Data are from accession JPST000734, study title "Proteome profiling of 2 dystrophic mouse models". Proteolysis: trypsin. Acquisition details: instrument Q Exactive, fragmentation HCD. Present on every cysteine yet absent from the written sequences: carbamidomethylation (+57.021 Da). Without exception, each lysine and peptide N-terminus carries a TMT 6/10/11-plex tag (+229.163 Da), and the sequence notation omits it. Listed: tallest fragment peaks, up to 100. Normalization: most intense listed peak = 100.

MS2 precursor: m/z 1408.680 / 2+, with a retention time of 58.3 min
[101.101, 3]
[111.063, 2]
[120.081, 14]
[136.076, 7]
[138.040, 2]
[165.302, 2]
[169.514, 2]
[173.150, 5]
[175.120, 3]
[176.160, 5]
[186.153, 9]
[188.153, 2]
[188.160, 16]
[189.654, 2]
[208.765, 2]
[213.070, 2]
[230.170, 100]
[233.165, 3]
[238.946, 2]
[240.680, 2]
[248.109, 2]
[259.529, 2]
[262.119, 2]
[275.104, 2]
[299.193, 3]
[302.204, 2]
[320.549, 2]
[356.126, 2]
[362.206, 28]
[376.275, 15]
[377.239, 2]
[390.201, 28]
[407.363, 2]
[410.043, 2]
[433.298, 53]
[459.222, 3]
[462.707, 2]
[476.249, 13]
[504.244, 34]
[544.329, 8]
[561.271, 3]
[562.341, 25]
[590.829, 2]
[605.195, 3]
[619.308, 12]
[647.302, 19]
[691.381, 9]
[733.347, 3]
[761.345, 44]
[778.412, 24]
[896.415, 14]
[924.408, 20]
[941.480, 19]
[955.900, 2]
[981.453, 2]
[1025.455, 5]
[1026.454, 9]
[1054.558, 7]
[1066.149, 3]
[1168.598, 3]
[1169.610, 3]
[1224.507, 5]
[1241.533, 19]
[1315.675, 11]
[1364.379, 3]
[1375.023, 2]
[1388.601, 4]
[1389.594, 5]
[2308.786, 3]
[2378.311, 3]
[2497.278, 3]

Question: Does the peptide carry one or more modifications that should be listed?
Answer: Yes. To be listed: methylation on E3.

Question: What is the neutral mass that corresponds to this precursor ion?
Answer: That works out to 2815.345 Da: (m/z − 1.00728) × 2.

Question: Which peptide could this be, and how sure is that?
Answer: CNE[+14.0157]NYTTDFIFNLYSEEGK 90%

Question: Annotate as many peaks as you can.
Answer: 120.081: F immonium, 136.076: Y immonium, 230.170: intact tag, 262.119: internal-FN, 362.206: a1, 376.275: y1, 390.201: b1, 433.298: y2, 476.249: a2, 504.244: b2, 544.329: y3-H2O, 562.341: y3, 619.308: a3, 647.302: b3, 691.381: y4, 733.347: a4, 761.345: b4, 778.412: y5, 896.415: a5, 924.408: b5, 941.480: y6, 1025.455: b6, 1054.558: y7, 1168.598: y8, 1169.610: y8 isotope, 1224.507: b8-NH3, 1241.533: b8, 1315.675: y9, 1388.601: b9, 1389.594: b9 isotope

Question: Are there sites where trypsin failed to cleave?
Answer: The peptide contains none.

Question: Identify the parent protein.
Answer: ATP-dependent 6-phosphofructokinase, muscle type (Pfkm, P47857), residues 631 to 649.

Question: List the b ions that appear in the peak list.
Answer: b1, b2, b3, b4, b5, b6, b8 and b9.

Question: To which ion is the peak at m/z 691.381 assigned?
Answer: Peak at m/z 691.381, assigned y4: the last 4 residues (EEGK), charge 1+.